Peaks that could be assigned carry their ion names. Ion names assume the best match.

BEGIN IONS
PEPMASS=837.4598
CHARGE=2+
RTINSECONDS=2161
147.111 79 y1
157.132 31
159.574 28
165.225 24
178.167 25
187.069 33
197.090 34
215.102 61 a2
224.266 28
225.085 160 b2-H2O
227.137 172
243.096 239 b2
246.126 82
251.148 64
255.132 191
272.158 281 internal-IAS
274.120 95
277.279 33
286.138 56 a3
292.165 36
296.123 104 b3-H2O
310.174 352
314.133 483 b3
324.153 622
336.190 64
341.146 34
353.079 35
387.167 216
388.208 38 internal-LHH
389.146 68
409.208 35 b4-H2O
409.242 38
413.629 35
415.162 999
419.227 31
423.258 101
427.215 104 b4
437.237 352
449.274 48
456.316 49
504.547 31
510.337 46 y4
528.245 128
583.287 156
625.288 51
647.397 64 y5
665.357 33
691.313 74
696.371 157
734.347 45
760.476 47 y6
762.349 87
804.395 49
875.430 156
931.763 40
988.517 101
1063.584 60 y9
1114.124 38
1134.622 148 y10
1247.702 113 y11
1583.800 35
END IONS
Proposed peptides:
  (ac)-EAAIIASTDLHHLIK | moderate, 75%

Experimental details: The sample analysed here came from Flavobacterium johnsoniae UW101. Protease for the digest: trypsin. Note that the instrument was Orbitrap Fusion Lumos.